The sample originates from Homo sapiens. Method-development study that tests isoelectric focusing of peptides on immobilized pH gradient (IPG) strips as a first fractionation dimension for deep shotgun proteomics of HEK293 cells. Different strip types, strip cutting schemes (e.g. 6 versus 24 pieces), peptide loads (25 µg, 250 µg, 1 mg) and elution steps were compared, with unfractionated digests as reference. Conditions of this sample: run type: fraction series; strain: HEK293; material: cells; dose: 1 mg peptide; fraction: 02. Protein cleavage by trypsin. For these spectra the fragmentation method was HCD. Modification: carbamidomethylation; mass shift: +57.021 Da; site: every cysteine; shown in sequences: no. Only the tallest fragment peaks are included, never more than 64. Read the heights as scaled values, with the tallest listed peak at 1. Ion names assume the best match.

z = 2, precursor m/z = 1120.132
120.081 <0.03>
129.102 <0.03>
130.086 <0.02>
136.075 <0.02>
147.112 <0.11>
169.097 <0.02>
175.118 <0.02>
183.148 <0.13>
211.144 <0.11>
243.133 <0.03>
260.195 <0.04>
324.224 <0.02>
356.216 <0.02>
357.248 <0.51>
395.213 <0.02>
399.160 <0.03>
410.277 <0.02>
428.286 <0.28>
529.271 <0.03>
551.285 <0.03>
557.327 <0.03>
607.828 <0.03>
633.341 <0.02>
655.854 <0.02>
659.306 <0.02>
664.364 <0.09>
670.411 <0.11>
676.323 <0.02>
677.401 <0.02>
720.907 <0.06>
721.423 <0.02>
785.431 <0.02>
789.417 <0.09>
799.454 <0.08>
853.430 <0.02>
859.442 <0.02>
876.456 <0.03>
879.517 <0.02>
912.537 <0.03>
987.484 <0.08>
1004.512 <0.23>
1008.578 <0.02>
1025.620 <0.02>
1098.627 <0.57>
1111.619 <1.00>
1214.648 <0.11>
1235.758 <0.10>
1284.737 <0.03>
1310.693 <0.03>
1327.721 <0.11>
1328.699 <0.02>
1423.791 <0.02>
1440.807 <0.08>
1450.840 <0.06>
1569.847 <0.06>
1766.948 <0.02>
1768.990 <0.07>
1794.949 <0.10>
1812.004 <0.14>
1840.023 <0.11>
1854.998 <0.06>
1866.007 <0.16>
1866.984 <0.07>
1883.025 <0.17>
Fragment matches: 147.112 (y1 +K) | 260.195 (y2 +L) | 357.248 (y3 +P) | 428.286 (y4 +A) | 557.327 (y5 +E) | 670.411 (y6 +L) | 799.454 (y7 +E) | 912.537 (y8 +L) | 1025.620 (y9 +L) | 1235.758 (y11 +PI) | 1450.840 (y13 +SQ) | 529.271 (b4) | 789.417 (b6 +FL) | 876.456 (b7 +S) | 1004.512 (b8 +Q) | 551.285 (b9++ +P) | 1214.648 (b10 +I) | 607.828 (b10++) | 1327.721 (b11 +L) | 664.364 (b11++) | 1440.807 (b12 +L) | 720.907 (b12++) | 1569.847 (b13 +E) | 785.431 (b13++) | 1883.025 (b16 +LEA) | 129.102 (y1-H2O) | 130.086 (y1-NH3) | 410.277 (y4-H2O) | 399.160 (b3-NH3) | 659.306 (b5-NH3) | 987.484 (b8-NH3) | 1310.693 (b11-NH3) | 655.854 (b11-NH3++) | 1423.791 (b12-NH3) | 1794.949 (b15-NH3) | 1866.007 (b16-NH3) | 1111.619 (prec-NH3++) | 169.097 (int AP) | 183.148 (int PI-CO) | 211.144 (int PI) | 243.133 (int EI) | 356.216 (int LLE) | 120.081 (Imm-F)
Peptide call: [Carbamyl]-SREIFLSQPILLELEAPLK
Confidence: 0.99
Not ruled out: none
Backbone bonds with an ion: 14 of 18
Order not fixed by the main ion series: S1-I4, F5-L6